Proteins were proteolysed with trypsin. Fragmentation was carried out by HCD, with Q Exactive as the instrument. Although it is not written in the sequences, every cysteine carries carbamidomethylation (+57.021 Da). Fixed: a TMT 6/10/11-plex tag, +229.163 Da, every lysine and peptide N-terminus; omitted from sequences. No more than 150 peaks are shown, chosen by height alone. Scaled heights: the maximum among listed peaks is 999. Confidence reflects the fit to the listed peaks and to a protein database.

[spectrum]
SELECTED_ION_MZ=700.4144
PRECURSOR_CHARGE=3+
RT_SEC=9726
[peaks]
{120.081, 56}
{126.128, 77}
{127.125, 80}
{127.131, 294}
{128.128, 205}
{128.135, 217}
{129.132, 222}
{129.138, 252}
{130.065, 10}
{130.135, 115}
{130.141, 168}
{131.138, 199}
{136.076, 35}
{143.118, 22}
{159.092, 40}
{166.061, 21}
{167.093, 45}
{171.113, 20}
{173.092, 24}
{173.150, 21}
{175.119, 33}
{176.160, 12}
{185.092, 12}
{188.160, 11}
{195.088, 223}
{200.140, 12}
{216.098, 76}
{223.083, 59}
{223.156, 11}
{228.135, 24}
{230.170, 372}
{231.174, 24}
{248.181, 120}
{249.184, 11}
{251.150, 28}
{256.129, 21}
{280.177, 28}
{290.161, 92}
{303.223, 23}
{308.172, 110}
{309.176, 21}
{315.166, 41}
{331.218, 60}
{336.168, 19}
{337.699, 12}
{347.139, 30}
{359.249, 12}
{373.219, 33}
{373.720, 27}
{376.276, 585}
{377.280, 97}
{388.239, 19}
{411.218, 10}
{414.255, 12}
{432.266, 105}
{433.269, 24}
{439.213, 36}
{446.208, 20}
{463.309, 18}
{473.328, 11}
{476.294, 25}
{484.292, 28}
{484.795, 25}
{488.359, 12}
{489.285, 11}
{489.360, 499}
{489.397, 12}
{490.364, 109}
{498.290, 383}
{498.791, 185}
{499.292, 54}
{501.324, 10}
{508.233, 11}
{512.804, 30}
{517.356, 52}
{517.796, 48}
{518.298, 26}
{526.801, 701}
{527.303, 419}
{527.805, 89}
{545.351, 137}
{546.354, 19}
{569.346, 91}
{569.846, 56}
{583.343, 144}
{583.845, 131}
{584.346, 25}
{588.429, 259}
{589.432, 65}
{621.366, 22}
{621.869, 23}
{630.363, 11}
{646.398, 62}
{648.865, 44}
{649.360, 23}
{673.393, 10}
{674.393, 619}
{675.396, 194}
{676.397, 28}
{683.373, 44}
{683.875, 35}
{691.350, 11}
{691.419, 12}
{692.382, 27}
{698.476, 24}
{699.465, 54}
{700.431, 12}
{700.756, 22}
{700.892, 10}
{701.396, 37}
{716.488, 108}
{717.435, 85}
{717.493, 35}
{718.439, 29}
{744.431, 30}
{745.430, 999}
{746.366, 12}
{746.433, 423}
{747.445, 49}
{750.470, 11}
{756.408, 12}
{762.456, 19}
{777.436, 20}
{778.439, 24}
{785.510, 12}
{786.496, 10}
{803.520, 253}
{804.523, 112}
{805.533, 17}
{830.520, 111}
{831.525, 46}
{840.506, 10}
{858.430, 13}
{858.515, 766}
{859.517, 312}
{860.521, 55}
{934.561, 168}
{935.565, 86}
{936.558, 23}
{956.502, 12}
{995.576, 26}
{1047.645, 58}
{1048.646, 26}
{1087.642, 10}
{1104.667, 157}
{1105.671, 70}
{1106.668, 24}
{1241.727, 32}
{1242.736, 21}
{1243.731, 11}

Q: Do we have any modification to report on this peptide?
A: Nope.

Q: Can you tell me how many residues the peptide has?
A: A total of 15 residues.

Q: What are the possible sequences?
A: TTIEAIHGLMSQVIK
Conf.: high
Alternatives: nothing close

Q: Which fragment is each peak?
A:
- reporter ion, 126.128
- reporter ion, 127.125
- reporter ion, 127.131
- reporter ion, 128.128
- reporter ion, 128.135
- reporter ion, 129.132
- reporter ion, 129.138
- reporter ion, 130.135
- reporter ion, 130.141
- reporter ion, 131.138
- int GL-CO, 143.118
- int HG-CO, 167.093
- int GL, 171.113
- int HG, 195.088
- int QV-CO, 200.140
- int SQ, 216.098
- int IH-CO, 223.156
- int QV, 228.135
- tag ion, 230.170
- tag ion iso1, 231.174
- int IH, 251.150
- a1+, 303.223
- int IHG, 308.172
- int IHG iso1, 309.176
- int SQV, 315.166
- b1+, 331.218
- int MSQ, 347.139
- y1-NH3+, 359.249
- y1+, 376.276
- y1+ iso1, 377.280
- b2-H2O+, 414.255
- b2+, 432.266
- b2+ iso1, 433.269
- int HGLM, 439.213
- int MSQV, 446.208
- b7-H2O++, 489.285
- y2+, 489.360
- y2+ iso1, 490.364
- b7++, 498.290
- b7++ iso1, 498.791
- b7++ iso2, 499.292
- a3+, 517.356
- b8-H2O++, 517.796
- b8-H2O++ iso1, 518.298
- b8++, 526.801
- b8++ iso1, 527.303
- b8++ iso2, 527.805
- b3+, 545.351
- b3+ iso1, 546.354
- b9++, 583.343
- b9++ iso1, 583.845
- b9++ iso2, 584.346
- y3+, 588.429
- y3+ iso1, 589.432
- y9++, 621.366
- y9++ iso1, 621.869
- a4+, 646.398
- b10++, 648.865
- b10++ iso1, 649.360
- b4+, 674.393
- b4+ iso1, 675.396
- b4+ iso2, 676.397
- b11-H2O++, 683.373
- b11-H2O++ iso1, 683.875
- b11++, 692.382
- y4-H2O+, 698.476
- y4+, 716.488
- a5+, 717.435
- y4+ iso1, 717.493
- a5+ iso1, 718.439
- b5+, 745.430
- b5+ iso1, 746.433
- b12++, 756.408
- y5-H2O+, 785.510
- y5-NH3+, 786.496
- y5+, 803.520
- y5+ iso1, 804.523
- y5+ iso2, 805.533
- a6+, 830.520
- a6+ iso1, 831.525
- b6-H2O+, 840.506
- b6+, 858.515
- b6+ iso1, 859.517
- b6+ iso2, 860.521
- y6+, 934.561
- y6+ iso1, 935.565
- b7+, 995.576
- y7+, 1047.645
- y7+ iso1, 1048.646
- y8-NH3+, 1087.642
- y8+, 1104.667
- y8+ iso1, 1105.671
- y8+ iso2, 1106.668
- y9+, 1241.727
- y9+ iso1, 1242.736
- y9+ iso2, 1243.731

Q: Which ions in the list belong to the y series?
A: y1, y2, y3, y4, y5, y6, y7, y8 and y9.